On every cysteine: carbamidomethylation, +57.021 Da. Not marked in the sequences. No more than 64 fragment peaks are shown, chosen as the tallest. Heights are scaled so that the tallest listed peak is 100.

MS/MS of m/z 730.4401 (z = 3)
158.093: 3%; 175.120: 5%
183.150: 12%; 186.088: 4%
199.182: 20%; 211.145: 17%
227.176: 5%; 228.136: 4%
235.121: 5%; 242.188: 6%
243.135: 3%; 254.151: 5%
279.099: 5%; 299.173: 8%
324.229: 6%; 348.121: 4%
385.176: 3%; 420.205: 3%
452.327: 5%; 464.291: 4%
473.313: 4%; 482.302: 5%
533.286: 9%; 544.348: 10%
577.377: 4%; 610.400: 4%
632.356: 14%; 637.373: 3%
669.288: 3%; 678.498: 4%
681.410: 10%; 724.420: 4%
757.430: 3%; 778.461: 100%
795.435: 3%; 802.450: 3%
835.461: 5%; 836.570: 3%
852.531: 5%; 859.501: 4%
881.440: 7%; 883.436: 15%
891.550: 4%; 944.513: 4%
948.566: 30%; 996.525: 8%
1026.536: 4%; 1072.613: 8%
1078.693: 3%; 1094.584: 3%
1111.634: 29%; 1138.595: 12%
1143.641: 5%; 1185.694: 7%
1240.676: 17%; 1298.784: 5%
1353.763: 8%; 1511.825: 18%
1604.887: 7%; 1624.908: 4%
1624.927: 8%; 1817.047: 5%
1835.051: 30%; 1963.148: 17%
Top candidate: LIKPLLGTLEYGLPHANLVK
P(correct): 0.99
Modified residues: none | Molecular formula: C104H173N25O26 | Calculated mass: 2188.2984 Da | Backbone bonds with an ion: 14 of 19 | Neutral mass: 2188.298 Da
What each peak is:
158.093: 3% <internal AN-CO>; 175.120: 5% <?>
183.150: 12% <internal PL-CO>; 186.088: 4% <internal AN>
199.182: 20% <a2+>; 211.145: 17% <internal PL>
227.176: 5% <b2+>; 228.136: 4% <internal NL>
235.121: 5% <internal PH>; 242.188: 6% <internal IK>
243.135: 3% <internal LE>; 254.151: 5% <?>
279.099: 5% <?>; 299.173: 8% <internal ANL>
324.229: 6% <internal PLL>; 348.121: 4% <?>
385.176: 3% <?>; 420.205: 3% <internal PHAN>
452.327: 5% <b4+>; 464.291: 4% <?>
473.313: 4% <y4+>; 482.302: 5% <internal PLLGT>
533.286: 9% <internal PHANL>; 544.348: 10% <y5+>
577.377: 4% <?>; 610.400: 4% <?>
632.356: 14% <internal PHANLV>; 637.373: 3% <?>
669.288: 3% <?>; 678.498: 4% <b6+>
681.410: 10% <y6+>; 724.420: 4% <?>
757.430: 3% <?>; 778.461: 100% <y7+>
795.435: 3% <?>; 802.450: 3% <?>
835.461: 5% <?>; 836.570: 3% <b8+>
852.531: 5% <?>; 859.501: 4% <?>
881.440: 7% <?>; 883.436: 15% <?>
891.550: 4% <y8+>; 944.513: 4% <?>
948.566: 30% <y9+>; 996.525: 8% <?>
1026.536: 4% <?>; 1072.613: 8% <?>
1078.693: 3% <b10+>; 1094.584: 3% <?>
1111.634: 29% <y10+>; 1138.595: 12% <?>
1143.641: 5% <?>; 1185.694: 7% <?>
1240.676: 17% <y11+>; 1298.784: 5% <b12+>
1353.763: 8% <y12+>; 1511.825: 18% <y14+>
1604.887: 7% <?>; 1624.908: 4% <y15+>
1624.927: 8% <?>; 1817.047: 5% <y17-H2O+>
1835.051: 30% <y17+>; 1963.148: 17% <y18+>

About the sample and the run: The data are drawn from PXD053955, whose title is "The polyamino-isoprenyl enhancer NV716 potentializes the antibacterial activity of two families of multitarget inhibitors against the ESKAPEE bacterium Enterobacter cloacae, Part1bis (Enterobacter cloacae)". Source species: Enterobacter cloacae. Sample conditions: strain: ATCC 23355; material: cell lysate; extract: streptavidin enrichment of click-labelled proteins. Peptides were produced with trypsin as the protease. These spectra were measured on Q Exactive Plus. Peaks come from MaxQuant's processed lists, in which most multiply charged fragments are given as 1+.